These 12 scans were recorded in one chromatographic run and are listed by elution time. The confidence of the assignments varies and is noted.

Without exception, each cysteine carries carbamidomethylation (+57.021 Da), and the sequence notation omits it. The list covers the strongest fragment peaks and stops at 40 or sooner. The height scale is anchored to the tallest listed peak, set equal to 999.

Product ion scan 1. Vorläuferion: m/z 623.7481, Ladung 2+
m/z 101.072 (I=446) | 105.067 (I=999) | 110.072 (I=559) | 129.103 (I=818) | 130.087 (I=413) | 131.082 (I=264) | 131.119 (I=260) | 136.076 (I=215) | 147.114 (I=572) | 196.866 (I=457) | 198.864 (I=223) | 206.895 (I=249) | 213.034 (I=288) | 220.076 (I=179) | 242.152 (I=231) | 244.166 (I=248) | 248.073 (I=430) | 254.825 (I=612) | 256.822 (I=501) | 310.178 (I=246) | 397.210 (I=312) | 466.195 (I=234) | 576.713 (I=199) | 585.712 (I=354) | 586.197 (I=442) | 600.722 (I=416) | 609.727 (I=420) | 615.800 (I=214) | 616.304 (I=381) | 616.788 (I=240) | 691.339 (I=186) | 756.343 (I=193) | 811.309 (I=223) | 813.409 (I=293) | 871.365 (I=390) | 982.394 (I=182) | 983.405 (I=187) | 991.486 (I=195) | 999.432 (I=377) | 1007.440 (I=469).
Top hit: SCQDCAQSYK (0.99)
Share of listed intensity explained: 35%
Bond coverage: 6 of 9
Measured neutral mass: 1245.482 Da
Fragment annotation: 101.07 (immonium Q) | 129.10 (y1-H2O) | 130.09 (y1-NH3) | 136.08 (immonium Y) | 147.11 (y1) | 220.08 (a2) | 248.07 (b2) | 310.18 (y2) | 397.21 (y3) | 756.34 (y6) | 871.37 (y7) | 982.39 (y8-NH3) | 983.41 (y8-NH3 13C) | 999.43 (y8)

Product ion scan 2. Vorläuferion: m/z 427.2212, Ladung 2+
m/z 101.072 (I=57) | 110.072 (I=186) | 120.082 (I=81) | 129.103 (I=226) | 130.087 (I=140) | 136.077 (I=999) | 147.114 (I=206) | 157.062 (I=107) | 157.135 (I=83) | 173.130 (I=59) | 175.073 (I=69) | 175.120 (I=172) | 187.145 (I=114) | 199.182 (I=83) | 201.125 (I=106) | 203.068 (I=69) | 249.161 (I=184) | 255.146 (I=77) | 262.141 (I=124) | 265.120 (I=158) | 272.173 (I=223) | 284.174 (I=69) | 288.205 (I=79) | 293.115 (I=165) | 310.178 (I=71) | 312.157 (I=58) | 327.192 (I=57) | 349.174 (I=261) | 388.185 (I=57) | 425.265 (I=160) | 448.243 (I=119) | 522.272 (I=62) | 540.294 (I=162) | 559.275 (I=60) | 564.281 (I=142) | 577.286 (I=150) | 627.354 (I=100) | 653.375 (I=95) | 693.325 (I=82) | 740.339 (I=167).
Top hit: IYEVSDK (0.99)
Share of listed intensity explained: 53%
Bond coverage: 5 of 6
Measured neutral mass: 852.428 Da
Fragment annotation: 129.10 (y1-H2O) | 130.09 (y1-NH3) | 136.08 (immonium Y) | 147.11 (y1) | 175.07 (int(SD-CO)) | 203.07 (int(SD)) | 249.16 (a2) | 262.14 (y2) | 265.12 (int(YE-CO)) | 293.12 (int(YE)) | 349.17 (y3) | 388.19 (b3-H2O) | 448.24 (y4) | 559.28 (y5-H2O) | 577.29 (y5)

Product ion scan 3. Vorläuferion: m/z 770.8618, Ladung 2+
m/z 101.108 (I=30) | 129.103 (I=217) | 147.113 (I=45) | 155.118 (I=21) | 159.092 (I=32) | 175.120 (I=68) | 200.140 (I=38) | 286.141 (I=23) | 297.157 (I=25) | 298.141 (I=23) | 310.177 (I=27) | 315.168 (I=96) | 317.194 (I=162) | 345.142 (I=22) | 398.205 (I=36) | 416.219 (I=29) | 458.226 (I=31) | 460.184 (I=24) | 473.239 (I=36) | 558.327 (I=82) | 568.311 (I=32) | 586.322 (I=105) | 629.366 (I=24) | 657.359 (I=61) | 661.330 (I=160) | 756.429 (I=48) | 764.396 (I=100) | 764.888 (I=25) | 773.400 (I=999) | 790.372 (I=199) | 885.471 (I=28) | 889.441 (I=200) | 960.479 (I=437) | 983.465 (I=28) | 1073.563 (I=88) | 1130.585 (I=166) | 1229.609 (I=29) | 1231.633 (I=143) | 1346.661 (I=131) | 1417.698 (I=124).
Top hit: LGDANSPHMDNEIK (0.60)
Measured neutral mass: 1539.709 Da
Fragment annotation: 101.11 (immonium K) | 129.10 (y1-H2O) | 147.11 (y1) | 286.14 (b3) | 983.47 (y8)

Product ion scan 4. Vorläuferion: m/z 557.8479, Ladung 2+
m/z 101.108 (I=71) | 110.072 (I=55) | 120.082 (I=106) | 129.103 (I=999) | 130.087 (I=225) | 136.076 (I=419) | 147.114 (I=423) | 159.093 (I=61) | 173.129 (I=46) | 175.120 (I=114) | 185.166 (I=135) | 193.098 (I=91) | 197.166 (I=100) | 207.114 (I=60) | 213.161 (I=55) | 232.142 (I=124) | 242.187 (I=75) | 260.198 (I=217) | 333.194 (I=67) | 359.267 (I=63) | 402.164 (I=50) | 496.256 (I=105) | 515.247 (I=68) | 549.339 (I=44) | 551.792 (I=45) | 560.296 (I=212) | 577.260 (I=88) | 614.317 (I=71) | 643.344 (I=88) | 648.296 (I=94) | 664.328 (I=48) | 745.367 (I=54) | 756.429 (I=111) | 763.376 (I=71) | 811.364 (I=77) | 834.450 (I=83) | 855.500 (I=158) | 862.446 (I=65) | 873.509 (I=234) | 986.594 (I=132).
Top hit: KLGTNELVIK (0.99)
Share of listed intensity explained: 53%
Bond coverage: 6 of 9
Measured neutral mass: 1113.681 Da
Fragment annotation: 101.11 (a1) | 129.10 (y1-H2O) | 130.09 (y1-NH3) | 147.11 (y1) | 242.19 (b2) | 260.20 (y2) | 359.27 (y3) | 402.16 (int(GTNE)) | 549.34 (precursor-NH3++) | 643.34 (b6) | 756.43 (b7) | 855.50 (b8) | 873.51 (y8) | 986.59 (y9)

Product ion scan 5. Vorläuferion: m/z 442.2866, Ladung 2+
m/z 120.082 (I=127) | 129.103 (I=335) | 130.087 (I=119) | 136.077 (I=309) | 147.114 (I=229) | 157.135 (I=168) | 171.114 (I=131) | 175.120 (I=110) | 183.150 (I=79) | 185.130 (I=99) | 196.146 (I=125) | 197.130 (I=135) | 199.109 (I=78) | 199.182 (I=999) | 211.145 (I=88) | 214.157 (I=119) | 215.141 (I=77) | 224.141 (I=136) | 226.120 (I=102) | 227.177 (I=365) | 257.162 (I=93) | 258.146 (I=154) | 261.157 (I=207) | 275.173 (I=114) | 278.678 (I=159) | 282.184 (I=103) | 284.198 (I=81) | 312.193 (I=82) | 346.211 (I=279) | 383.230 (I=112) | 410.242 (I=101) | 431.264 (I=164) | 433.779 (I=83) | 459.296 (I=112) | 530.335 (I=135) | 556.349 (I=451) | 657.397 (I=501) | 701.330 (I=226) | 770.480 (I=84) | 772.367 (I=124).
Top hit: IITPLAQK (0.99)
Share of listed intensity explained: 72%
Bond coverage: 7 of 7
Measured neutral mass: 882.559 Da
Fragment annotation: 129.10 (y1-H2O) | 130.09 (y1-NH3) | 147.11 (y1) | 157.14 (int(LA-CO)) | 171.11 (int(TP-CO)) | 183.15 (int(PL-CO)) | 185.13 (int(LA)) | 197.13 (int(IT-H2O)) | 199.11 (int(TP)) | 199.18 (a2) | 211.15 (int(PL)) | 215.14 (int(IT)) | 227.18 (b2) | 257.16 (y2-H2O) | 258.15 (y2-NH3) | 275.17 (y2) | 278.68 (y5++) | 282.18 (int(PLA)) | 312.19 (int(ITP)) | 346.21 (y3) | 383.23 (int(TPLA)) | 410.24 (int(PLAQ)) | 459.30 (y4) | 556.35 (y5) | 657.40 (y6) | 770.48 (y7)

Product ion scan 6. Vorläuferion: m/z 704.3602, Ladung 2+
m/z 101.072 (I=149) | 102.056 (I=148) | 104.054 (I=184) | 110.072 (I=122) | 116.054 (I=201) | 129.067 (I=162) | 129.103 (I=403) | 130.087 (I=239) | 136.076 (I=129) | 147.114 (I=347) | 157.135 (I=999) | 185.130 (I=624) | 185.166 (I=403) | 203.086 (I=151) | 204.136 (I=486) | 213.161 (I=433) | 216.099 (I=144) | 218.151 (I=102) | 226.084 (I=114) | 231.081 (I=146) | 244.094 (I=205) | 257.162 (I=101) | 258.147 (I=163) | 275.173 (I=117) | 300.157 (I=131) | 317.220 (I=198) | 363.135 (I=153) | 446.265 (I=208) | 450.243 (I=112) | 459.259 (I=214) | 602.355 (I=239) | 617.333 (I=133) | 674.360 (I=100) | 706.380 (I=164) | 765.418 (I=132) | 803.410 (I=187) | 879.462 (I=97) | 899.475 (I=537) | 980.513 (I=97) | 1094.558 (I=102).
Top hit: ALENTNYGVEIGK (0.99)
Share of listed intensity explained: 56%
Bond coverage: 10 of 12
Measured neutral mass: 1406.706 Da
Fragment annotation: 102.06 (immonium E) | 129.10 (y1-H2O) | 130.09 (y1-NH3) | 136.08 (immonium Y) | 147.11 (y1) | 157.14 (a2) | 185.13 (b2) | 204.14 (y2) | 216.10 (int(NT)) | 226.08 (int(EN-H2O)) | 244.09 (int(EN)) | 300.16 (int(EIG)) | 317.22 (y3) | 446.27 (y4) | 602.36 (y6) | 765.42 (y7) | 879.46 (y8) | 980.51 (y9) | 1094.56 (y10)

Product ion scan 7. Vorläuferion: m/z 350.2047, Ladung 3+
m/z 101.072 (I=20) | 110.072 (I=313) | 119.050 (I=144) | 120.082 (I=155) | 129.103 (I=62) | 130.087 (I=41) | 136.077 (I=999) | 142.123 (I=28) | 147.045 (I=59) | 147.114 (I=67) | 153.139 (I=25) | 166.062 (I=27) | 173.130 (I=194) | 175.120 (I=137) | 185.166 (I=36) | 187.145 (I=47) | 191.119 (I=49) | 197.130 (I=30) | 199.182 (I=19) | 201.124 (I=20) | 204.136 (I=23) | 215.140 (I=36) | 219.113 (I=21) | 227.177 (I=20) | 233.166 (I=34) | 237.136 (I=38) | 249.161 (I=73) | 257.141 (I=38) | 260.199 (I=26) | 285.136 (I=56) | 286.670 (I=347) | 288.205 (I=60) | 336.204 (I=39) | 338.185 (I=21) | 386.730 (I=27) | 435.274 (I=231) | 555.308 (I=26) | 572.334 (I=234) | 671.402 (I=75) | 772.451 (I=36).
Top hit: YLTVHFIR (0.99)
Share of listed intensity explained: 82%
Bond coverage: 6 of 7
Measured neutral mass: 1047.592 Da
Fragment annotation: 110.07 (immonium H) | 120.08 (immonium F) | 136.08 (immonium Y) | 173.13 (int(TV-CO)) | 175.12 (y1) | 187.15 (int(LT-CO)) | 197.13 (int(LT-H2O)) | 201.12 (int(TV)) | 215.14 (int(LT)) | 237.14 (int(VH)) | 249.16 (a2) | 257.14 (int(HF-CO)) | 285.14 (int(HF)) | 286.67 (y4++) | 288.21 (y2) | 336.20 (y5++) | 338.19 (int(TVH)) | 386.73 (y6++) | 435.27 (y3) | 555.31 (y4-NH3) | 572.33 (y4) | 671.40 (y5) | 772.45 (y6)

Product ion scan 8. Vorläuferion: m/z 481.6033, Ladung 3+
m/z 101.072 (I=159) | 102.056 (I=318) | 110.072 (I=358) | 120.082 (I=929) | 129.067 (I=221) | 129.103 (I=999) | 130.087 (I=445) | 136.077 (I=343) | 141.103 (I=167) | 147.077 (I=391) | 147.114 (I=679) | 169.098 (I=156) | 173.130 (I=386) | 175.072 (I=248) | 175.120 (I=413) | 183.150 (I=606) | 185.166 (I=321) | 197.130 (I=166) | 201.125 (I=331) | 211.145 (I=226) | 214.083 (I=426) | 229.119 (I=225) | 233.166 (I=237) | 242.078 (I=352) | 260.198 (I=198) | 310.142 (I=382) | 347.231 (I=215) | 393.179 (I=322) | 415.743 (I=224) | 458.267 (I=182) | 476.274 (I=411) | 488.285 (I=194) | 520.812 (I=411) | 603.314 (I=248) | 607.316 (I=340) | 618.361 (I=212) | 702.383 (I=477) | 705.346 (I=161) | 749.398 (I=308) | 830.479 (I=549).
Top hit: SSLDPIKVDEALR (0.99)
Share of listed intensity explained: 25%
Bond coverage: 7 of 12
Measured neutral mass: 1441.788 Da
Fragment annotation: 102.06 (immonium E) | 147.08 (a2) | 175.07 (b2) | 175.12 (y1) | 415.74 (y7++) | 488.29 (y4) | 520.81 (y9++) | 603.31 (y5) | 702.38 (y6) | 830.48 (y7)

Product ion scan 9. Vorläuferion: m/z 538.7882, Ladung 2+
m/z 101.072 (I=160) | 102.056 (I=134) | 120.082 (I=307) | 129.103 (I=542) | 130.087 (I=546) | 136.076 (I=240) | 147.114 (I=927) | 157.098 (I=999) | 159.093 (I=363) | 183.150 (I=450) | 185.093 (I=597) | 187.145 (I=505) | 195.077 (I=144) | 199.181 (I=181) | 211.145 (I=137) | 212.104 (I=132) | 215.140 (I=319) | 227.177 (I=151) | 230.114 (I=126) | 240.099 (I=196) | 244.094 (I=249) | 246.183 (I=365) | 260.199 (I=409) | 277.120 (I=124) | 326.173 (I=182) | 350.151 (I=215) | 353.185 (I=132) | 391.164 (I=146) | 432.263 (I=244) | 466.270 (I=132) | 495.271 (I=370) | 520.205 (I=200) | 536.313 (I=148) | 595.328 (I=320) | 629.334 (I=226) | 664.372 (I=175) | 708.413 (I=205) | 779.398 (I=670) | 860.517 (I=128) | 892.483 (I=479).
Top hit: ENIPSFLEK (0.85)
Share of listed intensity explained: 23%
Bond coverage: 3 of 8
Measured neutral mass: 1075.562 Da
Fragment annotation: 102.06 (a1) | 120.08 (immonium F) | 129.10 (y1-H2O) | 130.09 (y1-NH3) | 147.11 (y1) | 244.09 (b2) | 536.31 (y4)

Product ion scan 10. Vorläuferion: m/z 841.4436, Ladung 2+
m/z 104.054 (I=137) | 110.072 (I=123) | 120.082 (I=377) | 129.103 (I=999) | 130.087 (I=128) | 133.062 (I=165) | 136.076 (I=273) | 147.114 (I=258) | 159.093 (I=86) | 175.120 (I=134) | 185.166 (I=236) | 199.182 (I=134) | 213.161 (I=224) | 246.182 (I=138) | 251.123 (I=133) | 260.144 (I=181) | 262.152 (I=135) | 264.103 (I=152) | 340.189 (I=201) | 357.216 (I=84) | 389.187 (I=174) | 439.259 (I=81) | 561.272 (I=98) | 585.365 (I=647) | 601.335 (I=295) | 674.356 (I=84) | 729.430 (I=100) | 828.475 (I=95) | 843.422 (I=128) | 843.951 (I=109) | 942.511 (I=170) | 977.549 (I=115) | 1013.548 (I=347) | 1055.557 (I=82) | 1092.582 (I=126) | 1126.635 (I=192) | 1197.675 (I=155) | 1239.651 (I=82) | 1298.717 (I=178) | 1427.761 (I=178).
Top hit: VLETFDTFKPIESR (0.90)
Share of listed intensity explained: 26%
Bond coverage: 8 of 13
Measured neutral mass: 1680.873 Da
Fragment annotation: 120.08 (immonium F) | 175.12 (y1) | 185.17 (a2) | 213.16 (b2) | 262.15 (y2) | 340.19 (int(PIE)) | 601.34 (y5) | 729.43 (y6) | 977.55 (y8) | 1092.58 (y9) | 1239.65 (y10)

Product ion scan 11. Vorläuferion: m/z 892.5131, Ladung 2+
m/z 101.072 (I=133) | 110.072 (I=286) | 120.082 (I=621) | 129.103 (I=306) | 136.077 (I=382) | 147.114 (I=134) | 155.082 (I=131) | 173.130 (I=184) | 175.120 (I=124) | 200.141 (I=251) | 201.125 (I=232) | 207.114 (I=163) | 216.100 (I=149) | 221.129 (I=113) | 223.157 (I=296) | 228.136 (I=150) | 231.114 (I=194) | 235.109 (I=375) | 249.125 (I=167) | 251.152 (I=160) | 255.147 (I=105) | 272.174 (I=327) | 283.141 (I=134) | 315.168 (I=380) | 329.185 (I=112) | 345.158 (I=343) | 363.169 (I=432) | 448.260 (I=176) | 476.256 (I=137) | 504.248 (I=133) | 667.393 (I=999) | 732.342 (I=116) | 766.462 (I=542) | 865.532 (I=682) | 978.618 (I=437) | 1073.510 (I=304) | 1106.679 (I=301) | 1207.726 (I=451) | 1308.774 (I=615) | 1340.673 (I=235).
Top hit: FTNITTQLVVPNAIPR (0.99)
Share of listed intensity explained: 67%
Bond coverage: 11 of 15
Measured neutral mass: 1783.012 Da
Fragment annotation: 101.07 (immonium Q) | 120.08 (immonium F) | 175.12 (y1) | 200.14 (int(NI-CO)) | 216.10 (int(TN)) | 221.13 (a2) | 228.14 (int(NI)) | 231.11 (b2-H2O) | 249.13 (b2) | 255.15 (y2-NH3) | 272.17 (y2) | 283.14 (int(PNA)) | 329.19 (int(TNI)) | 345.16 (b3-H2O) | 363.17 (b3) | 448.26 (a4) | 476.26 (b4) | 667.39 (y6) | 766.46 (y7) | 865.53 (y8) | 978.62 (y9) | 1106.68 (y10) | 1207.73 (y11) | 1308.77 (y12)
Apparently also in the isolation window: SLNMPGLPMLNNQDNK, 2+, precursor 893.44. Ions: 147.11 (y1) | 201.13 (b2) | 315.17 (b3) | 504.25 (y4) | 1073.51 (y9) | 1340.67 (y12)

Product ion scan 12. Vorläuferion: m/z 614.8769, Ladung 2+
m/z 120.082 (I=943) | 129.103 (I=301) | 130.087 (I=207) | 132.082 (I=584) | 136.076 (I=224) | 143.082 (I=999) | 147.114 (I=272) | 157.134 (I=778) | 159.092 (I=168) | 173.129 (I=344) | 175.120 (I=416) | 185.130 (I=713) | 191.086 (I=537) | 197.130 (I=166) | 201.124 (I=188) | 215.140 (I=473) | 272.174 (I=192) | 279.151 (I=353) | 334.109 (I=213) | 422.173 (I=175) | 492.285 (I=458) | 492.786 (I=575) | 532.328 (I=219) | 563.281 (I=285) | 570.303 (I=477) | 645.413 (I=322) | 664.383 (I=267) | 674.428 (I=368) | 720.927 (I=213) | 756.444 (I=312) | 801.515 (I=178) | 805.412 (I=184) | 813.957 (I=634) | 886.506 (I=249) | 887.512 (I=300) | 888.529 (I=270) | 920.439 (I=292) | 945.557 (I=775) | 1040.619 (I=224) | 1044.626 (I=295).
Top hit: ALVGSGVLFLPR (0.99)
Share of listed intensity explained: 33%
Bond coverage: 7 of 11
Measured neutral mass: 1227.739 Da
Fragment annotation: 120.08 (immonium F) | 157.13 (a2) | 175.12 (y1) | 185.13 (b2) | 272.17 (y2) | 532.33 (y4) | 645.41 (y5) | 888.53 (y8) | 945.56 (y9) | 1044.63 (y10)

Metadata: In terms of species, the sample is from Candida albicans. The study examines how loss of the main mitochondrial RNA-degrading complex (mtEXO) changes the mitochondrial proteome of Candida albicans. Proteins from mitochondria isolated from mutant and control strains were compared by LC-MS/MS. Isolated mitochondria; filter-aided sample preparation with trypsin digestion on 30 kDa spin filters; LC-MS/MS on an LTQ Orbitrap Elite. Sample details: material: isolated mitochondria; extract: FASP trypsin digest. Digested with trypsin. Recorded with HCD fragmentation (instrument: LTQ Orbitrap Elite).